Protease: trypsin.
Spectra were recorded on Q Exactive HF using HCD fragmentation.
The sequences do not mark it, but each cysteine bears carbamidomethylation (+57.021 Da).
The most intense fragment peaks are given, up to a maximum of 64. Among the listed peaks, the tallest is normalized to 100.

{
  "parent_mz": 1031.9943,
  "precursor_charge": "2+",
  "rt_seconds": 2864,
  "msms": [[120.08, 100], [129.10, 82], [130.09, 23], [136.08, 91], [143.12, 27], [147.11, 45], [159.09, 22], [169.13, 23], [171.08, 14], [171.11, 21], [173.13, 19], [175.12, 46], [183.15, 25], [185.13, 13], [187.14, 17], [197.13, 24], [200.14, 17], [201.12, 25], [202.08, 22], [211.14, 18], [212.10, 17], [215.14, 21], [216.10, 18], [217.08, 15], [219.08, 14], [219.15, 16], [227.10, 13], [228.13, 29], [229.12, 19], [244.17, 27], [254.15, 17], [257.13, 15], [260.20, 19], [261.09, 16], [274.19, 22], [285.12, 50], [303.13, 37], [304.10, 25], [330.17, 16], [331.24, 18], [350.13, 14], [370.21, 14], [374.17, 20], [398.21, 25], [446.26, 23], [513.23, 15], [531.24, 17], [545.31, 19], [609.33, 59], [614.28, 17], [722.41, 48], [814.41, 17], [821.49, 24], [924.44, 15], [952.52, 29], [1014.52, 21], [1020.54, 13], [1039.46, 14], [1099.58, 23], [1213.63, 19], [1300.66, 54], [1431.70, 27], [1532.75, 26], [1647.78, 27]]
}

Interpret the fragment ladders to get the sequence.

The precursor ion at m/z 1031.9943 carries charge 2+, so its neutral mass is 2061.974 Da.

We read the y series from the C-terminus, starting from water plus a proton (19.018):
y1 147.11: +128.09 = K
y2 260.20: +113.09 = L/I
y3 331.24: +71.04 = A
y4 446.26: +115.02 = D
y5 609.33: +163.07 = Y
y6 722.41: +113.08 = L/I
y7 821.49: +99.08 = V
y8 952.52: +131.03 = M
y9 1099.58: +147.06 = F
y10 1213.63: +114.05 = N
y11 1300.66: +87.03 = S
y12 1431.70: +131.04 = M
y13 1532.75: +101.05 = T
y14 1647.78: +115.03 = D
Intact peptide (MH+) less the final y ion: 415.20 = a stretch of undetermined residues

b series, read from the N-terminus, starting from a proton (1.007):
b? 202.08: +201.07 = a gap that could be N + S
b? 303.13: +101.05 = T
b? 531.24: +228.11 = a gap that could be D + L/I, or E + V, or M + P

From b 303.13, y 1647.78 and the neutral mass: 113.08 = L/I

Combined: [gap 201.07]TLDTMSNFMVLYDALK. These steps give only the mass of each gap. L stands for leucine or isoleucine, which have the same mass.

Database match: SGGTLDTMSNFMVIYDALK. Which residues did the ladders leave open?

SGG weighs 201.075, for the gap of 201.07.
Peptide mass: 2061.975 Da (calculated).

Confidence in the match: 99%
Fragment matches:
147.11 y1
260.20 y2
331.24 y3
446.26 y4
609.33 y5
722.41 y6
821.49 y7
952.52 y8
1099.58 y9
1213.63 y10
1300.66 y11
1431.70 y12
1532.75 y13
1647.78 y14
202.08 b3
303.13 b4
531.24 b6
129.10 y1-H2O
130.09 y1-NH3
285.12 b4-H2O
398.21 b5-H2O
513.23 b6-H2O
614.28 b7-H2O
185.13 AL internal
187.14 TL-CO internal
197.13 TL-H2O internal
201.12 LD-CO internal
215.14 TL internal
216.10 GGT internal
217.08 DT internal
219.08 MS internal
229.12 LD internal
330.17 TLD internal
350.13 YDA internal
120.08 immonium F
136.08 immonium Y